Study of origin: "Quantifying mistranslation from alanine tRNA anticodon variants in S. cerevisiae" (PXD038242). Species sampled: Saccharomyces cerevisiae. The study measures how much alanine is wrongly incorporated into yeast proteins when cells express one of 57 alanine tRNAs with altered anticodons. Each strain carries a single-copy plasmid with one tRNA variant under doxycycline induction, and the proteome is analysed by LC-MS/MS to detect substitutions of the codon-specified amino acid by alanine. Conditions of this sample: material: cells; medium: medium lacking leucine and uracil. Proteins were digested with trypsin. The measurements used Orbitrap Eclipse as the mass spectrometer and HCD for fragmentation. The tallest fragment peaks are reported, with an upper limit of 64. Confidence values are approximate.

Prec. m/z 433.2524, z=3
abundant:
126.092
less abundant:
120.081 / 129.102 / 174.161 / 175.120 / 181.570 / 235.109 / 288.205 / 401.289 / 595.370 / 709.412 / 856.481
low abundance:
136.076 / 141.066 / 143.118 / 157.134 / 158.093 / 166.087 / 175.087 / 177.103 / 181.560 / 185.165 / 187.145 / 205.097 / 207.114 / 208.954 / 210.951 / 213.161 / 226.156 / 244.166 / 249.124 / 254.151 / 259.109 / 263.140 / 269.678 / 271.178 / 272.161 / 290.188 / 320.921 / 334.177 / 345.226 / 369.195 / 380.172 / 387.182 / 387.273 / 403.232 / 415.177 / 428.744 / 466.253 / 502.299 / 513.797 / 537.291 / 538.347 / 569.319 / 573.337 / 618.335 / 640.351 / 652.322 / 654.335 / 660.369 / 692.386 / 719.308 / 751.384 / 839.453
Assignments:
| m/z | ion |
|---|---|
| 175.120 | y1 +R |
| 288.205 | y2 +L |
| 401.289 | y3 +I |
| 538.347 | y4 +H |
| 269.678 | y4(2+) |
| 595.370 | y5 +G |
| 709.412 | y6 +N |
| 856.481 | y7 +F |
| 428.744 | y7(2+) |
| 513.797 | y8(2+) +K(+42.01) |
| 272.161 | b2 +K(+42.01)T |
| 158.093 | y1-17 |
| 271.178 | y2-17 |
| 692.386 | y6-17 |
| 839.453 | y7-17 |
| 254.151 | b2-18 |
| 143.118 | a1 |
| 244.166 | a2 |
| 120.081 | imm F |
| 126.092 | imm K(ac)-17 |
Candidate: K(+42.01)TK(+42.01)FNGHILR - 0.85
Mods: acetylation on K1 and acetylation on K3 | Elemental formula: C59H96N18O15 | Matched intensity: 51% | Bonds covered: 8 of 9 | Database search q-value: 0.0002 | Taxon: Saccharomyces cerevisiae | Observed mass: 1296.735 Da